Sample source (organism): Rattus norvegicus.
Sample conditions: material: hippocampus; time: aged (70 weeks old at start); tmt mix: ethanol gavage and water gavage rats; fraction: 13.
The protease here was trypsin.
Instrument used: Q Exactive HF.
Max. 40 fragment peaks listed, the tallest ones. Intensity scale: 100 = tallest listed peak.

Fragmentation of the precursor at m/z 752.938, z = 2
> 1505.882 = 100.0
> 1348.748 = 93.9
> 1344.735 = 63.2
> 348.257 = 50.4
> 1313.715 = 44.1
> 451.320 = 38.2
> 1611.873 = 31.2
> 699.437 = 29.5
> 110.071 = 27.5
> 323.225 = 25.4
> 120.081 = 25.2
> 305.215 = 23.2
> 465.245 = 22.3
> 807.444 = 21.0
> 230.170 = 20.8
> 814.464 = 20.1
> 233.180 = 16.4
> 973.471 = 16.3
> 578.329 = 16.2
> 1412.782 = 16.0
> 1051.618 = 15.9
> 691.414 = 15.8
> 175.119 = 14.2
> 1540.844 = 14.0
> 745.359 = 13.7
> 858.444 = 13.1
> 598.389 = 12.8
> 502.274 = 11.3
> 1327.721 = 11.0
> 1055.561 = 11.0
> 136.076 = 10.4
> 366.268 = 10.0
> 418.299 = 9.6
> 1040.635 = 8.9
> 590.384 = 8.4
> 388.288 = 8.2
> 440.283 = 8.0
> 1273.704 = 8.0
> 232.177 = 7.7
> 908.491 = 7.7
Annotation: 120.081 [Imm-F]; 305.215 [tag ion]; 451.320 [y1]; 465.245 [b1]; 578.329 [b2]; 598.389 [y2]; 691.414 [b3]; 699.437 [y3]; 814.464 [y4]; 1040.635 [y6]
Best hit: (tmtpro)-C(cam)LLDTFK(tmtpro) (99%)
Modified residues: a TMTpro tag on the N-terminus, carbamidomethylation on C1 and a TMTpro tag on K7
Theoretical neutral mass: 1503.8616 Da
Matched intensity: 23%
From protein: Integrin-linked kinase-associated serine/threonine phosphatase 2C (Ilkap, Q9Z1Z6)
Location: 190-196
Precursor neutral mass: 1503.861 Da
Residues the ladder does not order: none